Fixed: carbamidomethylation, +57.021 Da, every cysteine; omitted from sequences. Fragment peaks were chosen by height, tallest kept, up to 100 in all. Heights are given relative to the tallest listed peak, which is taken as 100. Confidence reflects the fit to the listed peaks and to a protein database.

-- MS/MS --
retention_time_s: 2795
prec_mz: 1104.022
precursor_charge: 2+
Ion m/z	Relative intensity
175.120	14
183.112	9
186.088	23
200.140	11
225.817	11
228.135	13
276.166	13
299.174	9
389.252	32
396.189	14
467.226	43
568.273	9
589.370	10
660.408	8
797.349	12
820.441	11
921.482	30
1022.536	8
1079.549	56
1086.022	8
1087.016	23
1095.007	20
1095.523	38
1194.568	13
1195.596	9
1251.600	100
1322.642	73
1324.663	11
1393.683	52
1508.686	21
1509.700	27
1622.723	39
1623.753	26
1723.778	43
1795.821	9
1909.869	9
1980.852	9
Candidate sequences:
#1 QVANATNDAAGDGTTCATVLTR, probability 99%
Theoretical neutral mass: 2206.0284 Da; Share of listed intensity explained: 86%; Backbone bonds with an ion: 18 of 21; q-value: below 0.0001; Precursor neutral mass: 2206.029 Da; Order not shown by the fragments: Q1-V2, N4-A5, T18-V19
Annotation:
y12 1251.600
y13 1322.642
y10 1079.549
y14 1393.683
b5-NH3 467.226
y17 1723.778
y16 1622.723
p-NH3^2+ 1095.523
y3 389.252
y8 921.482
y15 iso1 1509.700
int(AN) 186.088
y15 1508.686
p-H2O^2+ 1095.007
y1 175.120
b4-NH3 396.189
y11 1194.568
b2 228.135
y2 276.166
b8-NH3 797.349
y7 820.441
a2 200.140
y5 589.370
b3 299.174
b6-NH3 568.273
y9 1022.536
y6 660.408

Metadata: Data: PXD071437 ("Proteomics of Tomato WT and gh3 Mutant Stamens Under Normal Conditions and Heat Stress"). Taxon: Solanum lycopersicum. Stamens ground, lysed in SDT buffer, FASP tryptic digestion, nano-UPLC coupled to Q Exactive Plus orbitrap mass spectrometer. Sample details: strain: Micro-Tom; material: stamens from 10 mm floral buds. The digestion used trypsin.